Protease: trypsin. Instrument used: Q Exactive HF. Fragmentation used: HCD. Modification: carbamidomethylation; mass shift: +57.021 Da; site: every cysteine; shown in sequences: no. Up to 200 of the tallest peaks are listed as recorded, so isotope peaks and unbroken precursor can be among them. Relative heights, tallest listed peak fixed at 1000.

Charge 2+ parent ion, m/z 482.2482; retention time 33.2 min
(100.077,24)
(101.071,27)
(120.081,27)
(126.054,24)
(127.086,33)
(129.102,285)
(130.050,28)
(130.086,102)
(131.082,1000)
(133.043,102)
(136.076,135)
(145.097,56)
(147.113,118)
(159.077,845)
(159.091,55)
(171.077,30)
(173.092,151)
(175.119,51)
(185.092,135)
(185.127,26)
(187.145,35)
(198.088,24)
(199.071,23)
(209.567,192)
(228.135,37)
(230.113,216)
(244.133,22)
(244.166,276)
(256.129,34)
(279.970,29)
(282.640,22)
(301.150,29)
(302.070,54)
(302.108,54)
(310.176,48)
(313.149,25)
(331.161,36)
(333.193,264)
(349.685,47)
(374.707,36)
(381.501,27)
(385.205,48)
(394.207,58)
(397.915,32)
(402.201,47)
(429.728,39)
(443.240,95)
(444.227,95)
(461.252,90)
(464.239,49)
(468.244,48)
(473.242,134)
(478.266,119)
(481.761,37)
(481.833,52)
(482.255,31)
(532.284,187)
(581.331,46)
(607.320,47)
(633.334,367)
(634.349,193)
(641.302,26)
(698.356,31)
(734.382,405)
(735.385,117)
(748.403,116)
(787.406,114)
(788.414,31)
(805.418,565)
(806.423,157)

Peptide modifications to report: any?
Modifications to report: none.

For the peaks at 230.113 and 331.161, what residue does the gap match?
The gap amounts to 101.048; the matching residue is threonine (T) at residue mass 101.048.

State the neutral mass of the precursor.
Neutral mass = 2 × (m/z − 1.00728) = 962.482 Da.

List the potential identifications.
#1 SAATTAQWK 99%

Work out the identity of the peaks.
101.071 = immonium Q | 129.102 = y1-H2O | 130.086 = y1-NH3 | 131.082 = a2 | 145.097 = AT-CO internal | 147.113 = y1 | 159.077 = b2 | 159.091 = immonium W | 173.092 = AT internal | 230.113 = b3 | 301.150 = TAQ internal | 313.149 = b4-H2O | 331.161 = b4 | 333.193 = y2 | 394.207 = y7-H2O++ | 429.728 = y8-H2O++ | 443.240 = y3-H2O | 444.227 = y3-NH3 | 461.252 = y3 | 473.242 = precursor-H2O++ | 532.284 = y4 | 633.334 = y5 | 734.382 = y6 | 735.385 = y6 iso1 | 787.406 = y7-H2O | 788.414 = y7-H2O iso1 | 805.418 = y7 | 806.423 = y7 iso1

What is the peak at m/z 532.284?
The m/z 532.284 peak is y4, meaning the last 4 residues (AQWK), charge 1+.

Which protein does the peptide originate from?
Elongation factor G (fusA, A0A3S6QT64, Liquorilactobacillus nagelii), residues 67 to 75; it is shared, with other genes numbering 1.

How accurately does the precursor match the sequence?
The m/z should be 482.2483 in theory, so the error is -0.3 ppm.